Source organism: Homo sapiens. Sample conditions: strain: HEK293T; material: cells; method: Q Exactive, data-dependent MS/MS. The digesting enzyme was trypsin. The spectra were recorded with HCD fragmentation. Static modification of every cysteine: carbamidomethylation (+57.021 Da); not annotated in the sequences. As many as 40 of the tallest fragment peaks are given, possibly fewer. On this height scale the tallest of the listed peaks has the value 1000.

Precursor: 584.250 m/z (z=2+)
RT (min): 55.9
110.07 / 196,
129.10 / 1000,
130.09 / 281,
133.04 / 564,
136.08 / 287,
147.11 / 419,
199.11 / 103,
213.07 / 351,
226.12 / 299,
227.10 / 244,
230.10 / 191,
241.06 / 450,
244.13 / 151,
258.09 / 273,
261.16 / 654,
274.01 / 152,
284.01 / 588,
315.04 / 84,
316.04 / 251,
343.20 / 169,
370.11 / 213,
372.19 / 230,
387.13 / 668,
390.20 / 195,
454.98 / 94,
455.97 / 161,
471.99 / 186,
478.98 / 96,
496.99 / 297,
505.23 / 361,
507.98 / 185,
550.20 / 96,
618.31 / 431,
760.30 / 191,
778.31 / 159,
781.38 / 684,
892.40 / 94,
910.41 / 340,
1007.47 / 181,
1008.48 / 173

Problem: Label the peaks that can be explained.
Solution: 129.10 [y1-H2O], 130.09 [y1-NH3], 133.04 [a1], 136.08 [imm(Y)], 147.11 [y1], 199.11 [internal PE-CO], 227.10 [internal PE], 230.10 [a2], 244.13 [y2-NH3], 258.09 [b2], 261.16 [y2], 372.19 [y3-H2O], 387.13 [b3], 390.20 [y3], 550.20 [b4], 618.31 [y5], 760.30 [b6-H2O], 778.31 [b6], 781.38 [y6], 892.40 [y7-H2O], 910.41 [y7], 1007.47 [y8]

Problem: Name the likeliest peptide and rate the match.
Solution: CPEYLDENK 90%

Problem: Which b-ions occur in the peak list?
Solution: b2, b3, b4 and b6.

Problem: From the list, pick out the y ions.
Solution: y1, y2, y3, y5, y6, y7 and y8.